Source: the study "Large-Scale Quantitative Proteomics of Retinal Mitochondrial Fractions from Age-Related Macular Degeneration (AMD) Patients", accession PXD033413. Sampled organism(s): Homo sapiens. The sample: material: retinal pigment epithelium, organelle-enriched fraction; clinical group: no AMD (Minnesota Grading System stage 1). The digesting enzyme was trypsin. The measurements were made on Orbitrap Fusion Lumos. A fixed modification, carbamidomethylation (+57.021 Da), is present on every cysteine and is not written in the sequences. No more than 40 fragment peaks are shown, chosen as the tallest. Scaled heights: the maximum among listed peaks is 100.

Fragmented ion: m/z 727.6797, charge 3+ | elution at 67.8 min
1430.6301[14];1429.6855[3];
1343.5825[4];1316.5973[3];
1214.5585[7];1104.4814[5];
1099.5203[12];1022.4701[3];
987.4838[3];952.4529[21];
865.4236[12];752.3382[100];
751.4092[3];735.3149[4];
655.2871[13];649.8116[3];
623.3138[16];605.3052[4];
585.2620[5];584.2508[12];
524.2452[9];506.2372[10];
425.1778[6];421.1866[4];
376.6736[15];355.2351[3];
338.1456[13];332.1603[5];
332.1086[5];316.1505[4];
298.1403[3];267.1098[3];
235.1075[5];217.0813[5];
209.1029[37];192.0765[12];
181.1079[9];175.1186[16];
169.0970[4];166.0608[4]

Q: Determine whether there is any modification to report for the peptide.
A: Negative.

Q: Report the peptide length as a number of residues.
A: Residues: 19.

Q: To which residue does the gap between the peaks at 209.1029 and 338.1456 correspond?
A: A difference of 129.0427 is observed; it matches glutamate (E), residue mass 129.0426.

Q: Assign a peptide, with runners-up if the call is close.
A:
  AHESVVKSEDFSLPAYMDR | 99%

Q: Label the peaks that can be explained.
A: y1 at 175.12; y3 at 421.19; y4 at 584.25; y5 at 655.29; y6 at 752.34; y6^2+ at 376.67; y7 at 865.42; y8 at 952.45; y9 at 1099.52; y10 at 1214.56; y11 at 1343.58; y12 at 1430.63; b2 at 209.10; b3 at 338.15; b4 at 425.18; b5 at 524.25; b6 at 623.31; b7 at 751.41; b12 at 1316.60; b13 at 1429.69; y6-NH3 at 735.31; b5-H2O at 506.24; b6-H2O at 605.31; a2 at 181.11; int PA at 169.10; int ES at 217.08; int FS at 235.11; int HE at 267.11; int ESV-H2O at 298.14; int ESV at 316.15; int SED at 332.11; int PAY at 332.16